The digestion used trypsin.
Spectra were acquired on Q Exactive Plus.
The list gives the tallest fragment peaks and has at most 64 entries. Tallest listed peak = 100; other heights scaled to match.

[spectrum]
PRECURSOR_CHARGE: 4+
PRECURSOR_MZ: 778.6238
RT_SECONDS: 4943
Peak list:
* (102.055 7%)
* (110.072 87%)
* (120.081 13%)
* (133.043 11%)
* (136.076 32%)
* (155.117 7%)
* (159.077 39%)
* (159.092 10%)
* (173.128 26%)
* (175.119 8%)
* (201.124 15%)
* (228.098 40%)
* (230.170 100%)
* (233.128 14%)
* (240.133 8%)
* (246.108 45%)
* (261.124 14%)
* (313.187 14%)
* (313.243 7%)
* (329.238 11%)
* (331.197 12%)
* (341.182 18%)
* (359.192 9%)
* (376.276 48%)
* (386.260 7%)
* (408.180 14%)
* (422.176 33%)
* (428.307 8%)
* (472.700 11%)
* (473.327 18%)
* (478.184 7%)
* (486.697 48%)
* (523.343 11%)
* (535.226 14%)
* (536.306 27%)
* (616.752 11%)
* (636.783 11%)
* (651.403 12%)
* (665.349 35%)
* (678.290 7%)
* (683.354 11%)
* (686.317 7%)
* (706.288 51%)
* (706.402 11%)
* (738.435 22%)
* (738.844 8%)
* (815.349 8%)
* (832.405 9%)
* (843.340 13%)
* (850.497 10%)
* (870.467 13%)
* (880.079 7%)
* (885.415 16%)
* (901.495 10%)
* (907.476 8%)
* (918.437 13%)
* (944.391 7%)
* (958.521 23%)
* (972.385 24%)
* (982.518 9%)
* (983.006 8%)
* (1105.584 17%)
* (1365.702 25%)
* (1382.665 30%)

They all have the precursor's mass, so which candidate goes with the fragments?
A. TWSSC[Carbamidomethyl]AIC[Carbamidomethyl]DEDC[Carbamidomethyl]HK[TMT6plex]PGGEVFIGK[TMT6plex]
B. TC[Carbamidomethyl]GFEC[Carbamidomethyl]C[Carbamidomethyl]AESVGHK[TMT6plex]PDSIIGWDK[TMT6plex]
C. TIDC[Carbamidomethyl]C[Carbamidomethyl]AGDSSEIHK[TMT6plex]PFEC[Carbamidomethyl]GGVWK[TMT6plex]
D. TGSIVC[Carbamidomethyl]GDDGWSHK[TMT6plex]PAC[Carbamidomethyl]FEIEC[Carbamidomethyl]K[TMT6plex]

D, i.e. TGSIVC[Carbamidomethyl]GDDGWSHK[TMT6plex]PAC[Carbamidomethyl]FEIEC[Carbamidomethyl]K[TMT6plex]. Matched b and y ion counts: 1 for A, 1 for B, 2 for C and 12 for D.

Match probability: 0.99
Interpreted peaks: 102.055 [imm(E)], 110.072 [imm(H)], 120.081 [imm(F)], 133.043 [imm(C(cam))], 159.077 [b2], 159.092 [imm(W)], 228.098 [b3-H2O], 230.170 [cleaved tag], 246.108 [b3], 331.197 [a4], 341.182 [b4-H2O], 359.192 [b4], 376.276 [y1], 536.306 [y2], 665.349 [y3], 870.467 [y10++], 885.415 [y18+++], 907.476 [y5], 918.437 [y19+++], 982.518 [y12++], 1382.665 [y9]